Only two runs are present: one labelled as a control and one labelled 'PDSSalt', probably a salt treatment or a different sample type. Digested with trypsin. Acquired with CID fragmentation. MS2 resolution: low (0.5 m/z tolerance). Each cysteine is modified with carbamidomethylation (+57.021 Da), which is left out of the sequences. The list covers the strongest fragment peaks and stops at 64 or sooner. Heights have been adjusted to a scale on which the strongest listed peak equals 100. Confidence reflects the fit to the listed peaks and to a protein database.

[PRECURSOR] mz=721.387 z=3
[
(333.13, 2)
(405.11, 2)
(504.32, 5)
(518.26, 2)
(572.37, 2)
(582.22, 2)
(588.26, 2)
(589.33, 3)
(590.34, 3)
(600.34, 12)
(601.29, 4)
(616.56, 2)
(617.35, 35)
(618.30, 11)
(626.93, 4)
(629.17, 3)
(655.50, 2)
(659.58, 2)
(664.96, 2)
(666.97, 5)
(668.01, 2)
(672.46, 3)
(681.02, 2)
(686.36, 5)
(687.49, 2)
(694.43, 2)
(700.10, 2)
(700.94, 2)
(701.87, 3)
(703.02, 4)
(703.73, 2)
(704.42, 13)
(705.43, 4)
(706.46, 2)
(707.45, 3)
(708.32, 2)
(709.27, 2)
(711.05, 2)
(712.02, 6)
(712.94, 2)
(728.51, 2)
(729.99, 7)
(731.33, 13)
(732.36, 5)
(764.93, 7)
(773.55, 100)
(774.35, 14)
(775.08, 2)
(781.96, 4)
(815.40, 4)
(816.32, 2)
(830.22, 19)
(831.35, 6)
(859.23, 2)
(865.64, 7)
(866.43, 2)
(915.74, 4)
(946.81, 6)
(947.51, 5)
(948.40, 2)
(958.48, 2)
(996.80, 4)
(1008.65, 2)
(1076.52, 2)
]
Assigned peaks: [(600.34, "y5"), (731.33, "y6 +M"), (958.48, "y8 +QV"), (729.99, "y12(2+)"), (773.55, "y13(2+) +S"), (830.22, "y14(2+) +L"), (865.64, "y15(2+) +A"), (504.32, "b5"), (617.35, "b6 +L"), (704.42, "b7 +S"), (1076.52, "b10 +PFQ"), (666.97, "b12(2+) +QQ"), (781.96, "b14(2+) +VM"), (1008.65, "b18(2+)"), (686.36, "b7-18"), (601.29, "y5 M+1"), (618.30, "b6 M+1"), (687.49, "b7-18 M+1"), (705.43, "b7 M+1"), (732.36, "y6 M+1")]
Likeliest peptide: AVVYALSPFQQQVMPGLWK (prob. 99%)
PTMs: none; Molecular formula: C103H156N24O25S; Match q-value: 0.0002; Precursor neutral mass: 2161.139 Da; Order not shown by the fragments: A1-Y4, P8-Q10, P15-W18